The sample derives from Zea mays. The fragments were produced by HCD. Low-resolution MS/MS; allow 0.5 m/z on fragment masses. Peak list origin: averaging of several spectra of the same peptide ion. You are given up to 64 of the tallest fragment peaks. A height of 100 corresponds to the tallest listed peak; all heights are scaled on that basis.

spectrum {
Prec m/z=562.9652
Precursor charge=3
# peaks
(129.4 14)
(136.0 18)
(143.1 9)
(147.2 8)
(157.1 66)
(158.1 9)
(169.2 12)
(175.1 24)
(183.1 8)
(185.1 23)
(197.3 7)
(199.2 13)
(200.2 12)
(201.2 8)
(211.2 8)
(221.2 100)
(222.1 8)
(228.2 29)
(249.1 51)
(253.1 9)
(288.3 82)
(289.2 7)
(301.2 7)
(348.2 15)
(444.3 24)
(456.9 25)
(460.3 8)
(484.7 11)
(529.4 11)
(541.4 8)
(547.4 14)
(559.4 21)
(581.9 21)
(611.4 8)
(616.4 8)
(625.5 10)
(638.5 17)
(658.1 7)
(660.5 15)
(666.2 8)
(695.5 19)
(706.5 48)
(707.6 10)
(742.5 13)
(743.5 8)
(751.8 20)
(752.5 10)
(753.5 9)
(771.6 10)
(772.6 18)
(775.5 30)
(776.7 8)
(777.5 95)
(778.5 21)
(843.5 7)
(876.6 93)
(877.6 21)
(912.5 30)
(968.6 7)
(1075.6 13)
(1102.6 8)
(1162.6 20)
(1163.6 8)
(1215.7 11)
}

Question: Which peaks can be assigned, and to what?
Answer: {"y1": 175.1, "y2": 288.3, "y4": 460.3, "y5": 547.4, "y6": 660.5, "y9": 1075.6, "y10": 1162.6, "y10(2+)": 581.9, "y11(2+)": 638.5, "y12(2+)": 695.5, "y13(2+)": 751.8, "b2": 185.1, "a2 or y1-18": 157.1, "y8(2+) or b8(2+)": 456.9, "y9-18(2+) or y5-18": 529.4, "b7 or y7": 775.5, "y8 or b8": 912.5, "y10+i": 1163.6}

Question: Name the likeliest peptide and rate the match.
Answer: AILNLSYHDLSGDLR
Match confidence: 99%
Could also be: nothing close